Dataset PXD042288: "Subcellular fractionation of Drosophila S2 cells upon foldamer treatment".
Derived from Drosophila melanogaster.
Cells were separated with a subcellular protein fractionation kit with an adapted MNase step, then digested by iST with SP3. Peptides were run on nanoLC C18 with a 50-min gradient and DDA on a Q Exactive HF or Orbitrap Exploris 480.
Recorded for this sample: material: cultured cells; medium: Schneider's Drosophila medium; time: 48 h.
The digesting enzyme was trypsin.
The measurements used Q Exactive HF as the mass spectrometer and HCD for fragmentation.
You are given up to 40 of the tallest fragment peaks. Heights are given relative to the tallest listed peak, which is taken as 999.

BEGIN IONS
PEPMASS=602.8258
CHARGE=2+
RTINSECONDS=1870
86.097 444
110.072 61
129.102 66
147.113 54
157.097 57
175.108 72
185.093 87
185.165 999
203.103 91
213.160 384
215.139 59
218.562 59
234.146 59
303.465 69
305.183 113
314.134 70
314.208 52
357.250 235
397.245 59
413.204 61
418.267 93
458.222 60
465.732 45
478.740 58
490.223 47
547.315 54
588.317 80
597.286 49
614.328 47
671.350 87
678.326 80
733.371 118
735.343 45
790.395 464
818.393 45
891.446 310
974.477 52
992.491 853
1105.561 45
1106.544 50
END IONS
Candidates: {"VITTGGEEIASK": "firm, 99%"}
PTMs: none; Formula: C51H89N13O20; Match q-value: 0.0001; Taxon: Drosophila melanogaster; Measured neutral mass: 1203.637 Da
Matched peaks:
ion	m/z
immonium L/I	86.097
y1-H2O	129.102
y1	147.113
internal TT-CO	175.108
internal TT-H2O	185.093
a2	185.165
internal TT	203.103
b2	213.160
internal IT	215.139
y2	234.146
y3	305.183
b3	314.208
b4-H2O	397.245
y4	418.267
y5	547.315
y7	733.371
y8	790.395
y9	891.446
y10-H2O	974.477
y10	992.491